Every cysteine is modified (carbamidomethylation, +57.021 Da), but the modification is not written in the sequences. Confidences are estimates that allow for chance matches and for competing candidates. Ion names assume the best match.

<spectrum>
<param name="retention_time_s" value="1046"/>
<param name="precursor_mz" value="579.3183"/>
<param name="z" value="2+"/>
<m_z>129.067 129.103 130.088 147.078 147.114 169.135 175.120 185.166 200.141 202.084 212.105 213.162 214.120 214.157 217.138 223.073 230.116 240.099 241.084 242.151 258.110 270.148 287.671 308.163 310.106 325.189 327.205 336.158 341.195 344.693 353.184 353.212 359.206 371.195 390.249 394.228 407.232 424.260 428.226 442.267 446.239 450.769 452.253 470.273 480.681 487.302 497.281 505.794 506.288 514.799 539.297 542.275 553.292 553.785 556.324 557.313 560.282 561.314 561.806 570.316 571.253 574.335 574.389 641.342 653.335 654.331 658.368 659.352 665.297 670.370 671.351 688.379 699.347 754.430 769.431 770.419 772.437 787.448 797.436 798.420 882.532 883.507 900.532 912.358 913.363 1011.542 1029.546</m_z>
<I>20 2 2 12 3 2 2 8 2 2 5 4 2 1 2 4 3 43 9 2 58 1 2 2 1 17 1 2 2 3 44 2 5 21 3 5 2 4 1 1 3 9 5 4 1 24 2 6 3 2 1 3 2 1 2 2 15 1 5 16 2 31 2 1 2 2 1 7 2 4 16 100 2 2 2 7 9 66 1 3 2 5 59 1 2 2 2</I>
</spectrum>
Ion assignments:
  147.114 y1
  390.249 y3
  487.302 y4
  574.335 y5
  287.671 y5++
  688.379 y6
  344.693 y6++
  787.448 y7
  394.228 y7++
  900.532 y8
  450.769 y8++
  514.799 y9++
  258.110 b2
  371.195 b3
  129.103 y1-H2O
  130.088 y1-NH3
  470.273 y4-NH3
  556.324 y5-H2O
  557.313 y5-NH3
  670.370 y6-H2O
  671.351 y6-NH3
  769.431 y7-H2O
  770.419 y7-NH3
  883.507 y8-NH3
  505.794 y9-H2O++
  506.288 y9-NH3++
  240.099 b2-H2O
  241.084 b2-NH3
  353.184 b3-H2O
  452.253 b4-H2O
  653.335 b6-H2O
  230.116 a2
  570.316 precursor-H2O++
  185.166 int LV-CO
  202.084 int NS
  213.162 int LV
  214.120 int VN
  214.157 int QL-CO
  242.151 int QL
  327.205 int LVN
  341.195 int PSR
  428.226 int SPSR
Assignment: EQLVNSPSRK (high, 99%)
Modified residues: none
Cleavages seen: 8 of 9
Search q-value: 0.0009
Protein match: Cyclin-T-like (LOC113504303, A0A7E5WQB7)
Position in protein: 13-22
Protein's organism: Trichoplusia ni
Measured neutral mass: 1156.622 Da
Order not fixed by the main ion series: S8-R9

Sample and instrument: Source organism: Trichoplusia ni. Sample details: strain: High Five cells; material: purified recombinant human UBR4/KCMF1/CALM1 complex with copurified insect proteins; extract: HisTrap affinity and size-exclusion purification. Digested with trypsin. The peptide ions were fragmented by HCD; the mass spectrometer was Orbitrap Exploris 480.